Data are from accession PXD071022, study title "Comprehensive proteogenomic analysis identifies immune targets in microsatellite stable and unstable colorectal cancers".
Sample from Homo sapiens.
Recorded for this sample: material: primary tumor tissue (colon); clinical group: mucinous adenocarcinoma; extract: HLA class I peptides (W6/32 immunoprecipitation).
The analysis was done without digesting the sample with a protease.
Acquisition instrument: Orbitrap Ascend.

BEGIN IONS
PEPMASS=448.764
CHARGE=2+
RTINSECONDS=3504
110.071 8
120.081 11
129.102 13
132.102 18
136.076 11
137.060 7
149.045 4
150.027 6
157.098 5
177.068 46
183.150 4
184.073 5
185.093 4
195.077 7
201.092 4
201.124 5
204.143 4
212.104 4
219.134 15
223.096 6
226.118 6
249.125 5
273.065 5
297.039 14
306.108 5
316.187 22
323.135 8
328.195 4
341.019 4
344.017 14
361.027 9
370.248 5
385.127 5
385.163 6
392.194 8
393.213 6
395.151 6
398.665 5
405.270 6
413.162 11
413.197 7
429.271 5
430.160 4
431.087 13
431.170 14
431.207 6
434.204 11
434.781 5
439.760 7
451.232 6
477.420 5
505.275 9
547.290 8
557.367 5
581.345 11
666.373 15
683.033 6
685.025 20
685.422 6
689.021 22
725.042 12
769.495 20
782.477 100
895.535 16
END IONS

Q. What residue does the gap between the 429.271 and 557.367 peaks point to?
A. A gap of 128.096 fits lysine (K), residue mass 128.095.

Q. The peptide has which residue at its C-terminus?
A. Leucine or isoleucine (L/I).

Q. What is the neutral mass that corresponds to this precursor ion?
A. 895.513 Da [(m/z − 1.00728) × 2].

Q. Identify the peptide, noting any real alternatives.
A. NPQKLPSL [firm, 99%]

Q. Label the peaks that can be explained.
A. 782.477 is y7 | 316.187 is y3 | 132.102 is y1 | 219.134 is y2 | 581.345 is b5 | 323.135 is b3-NH3 | 195.077 is b2-NH3 | 439.760 is precursor-H2O^2 | 685.422 is y6 | 226.118 is b4-NH3^2 | 451.232 is b4-NH3 | 557.367 is y5 | 429.271 is y4 | 370.248 is QKL internal | 201.124 is y2-H2O | 212.104 is b2

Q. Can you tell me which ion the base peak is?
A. The ion y7 accounts for m/z 782.477: the last 7 residues (PQKLPSL), charge 1+.

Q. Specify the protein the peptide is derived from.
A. AP-3 complex subunit mu-2 (AP3M2, P53677), residues 347 to 354.

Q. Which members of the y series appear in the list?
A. y1, y2, y3, y4, y5, y6 and y7.